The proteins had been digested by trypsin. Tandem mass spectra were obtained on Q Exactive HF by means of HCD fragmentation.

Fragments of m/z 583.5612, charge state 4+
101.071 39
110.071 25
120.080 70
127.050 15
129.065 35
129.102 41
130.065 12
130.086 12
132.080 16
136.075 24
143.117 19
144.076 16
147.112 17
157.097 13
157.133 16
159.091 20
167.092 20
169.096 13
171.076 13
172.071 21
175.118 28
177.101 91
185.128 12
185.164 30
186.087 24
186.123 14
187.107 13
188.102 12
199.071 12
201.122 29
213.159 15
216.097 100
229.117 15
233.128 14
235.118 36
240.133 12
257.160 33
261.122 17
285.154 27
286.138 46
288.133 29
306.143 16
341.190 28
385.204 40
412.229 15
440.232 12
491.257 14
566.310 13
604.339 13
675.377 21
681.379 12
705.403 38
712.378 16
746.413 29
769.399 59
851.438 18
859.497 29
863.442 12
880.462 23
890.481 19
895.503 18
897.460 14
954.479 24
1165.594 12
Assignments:
y1+: 147.112
y2+: 341.190
y3+: 412.229
y6+: 769.399
y6++: 385.204
y7+: 897.460
y8+: 954.479
b2+: 216.097
b8+: 880.462
b11+: 1165.594
y1-H2O+: 129.102
y1-NH3+: 130.086
y6-CH4SO+: 705.403
y8-CH4SO+: 890.481
b2-NH3+: 199.071
b8-NH3+: 863.442
a2+: 188.102
internal VGQ: 285.154
internal IGD: 286.138
internal PHIFA: 566.310
Imm-Q: 101.071
Imm-H: 110.071
Imm-F: 120.080
Potential peptides:
- TNVPHIFAIGDIVGQPM(ox)LAH(cam)K, probability 40%